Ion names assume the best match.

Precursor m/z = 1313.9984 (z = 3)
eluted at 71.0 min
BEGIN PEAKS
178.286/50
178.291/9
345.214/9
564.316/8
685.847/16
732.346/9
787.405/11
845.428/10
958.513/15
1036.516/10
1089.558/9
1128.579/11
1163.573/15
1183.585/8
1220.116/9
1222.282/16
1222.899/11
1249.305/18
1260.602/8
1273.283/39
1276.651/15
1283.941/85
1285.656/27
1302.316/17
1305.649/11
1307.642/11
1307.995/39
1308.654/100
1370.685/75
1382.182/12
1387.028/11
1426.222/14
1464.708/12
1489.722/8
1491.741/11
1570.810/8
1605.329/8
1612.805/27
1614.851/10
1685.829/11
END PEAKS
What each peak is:
y12 2+	685.85
b7	732.35
b8	845.43
b9	958.51
b10	1089.56
y21 2+	1163.57
y22 2+	1220.12
y35 3+	1249.31
b25-H2O 2+	1276.65
b25 2+	1285.66
y24 2+	1305.65
precursor-H2O 3+	1308.00
y12	1370.69
y27 2+	1426.22
y28 2+	1491.74
y14	1570.81
b16	1614.85
y15	1685.83
Top candidate: GHHTDIAIIMGLAGNLPDTVDIDSIPSFIQDVNTHGR (high)
Modifications: none
Molecular formula: C171H271N49O56S
Calculated mass: 3938.9585 Da
Mass error: +3.8 ppm
Intensity explained: 40%
Protein: L-serine dehydratase 2 (sdaB, P30744)
Location: 59-95

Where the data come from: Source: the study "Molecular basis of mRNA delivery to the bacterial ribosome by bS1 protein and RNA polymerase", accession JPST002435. Species of origin: Escherichia coli. The sample: fraction: peptide SEC fraction 5. Digestion: trypsin. Run on Orbitrap Fusion Lumos, fragmented with HCD.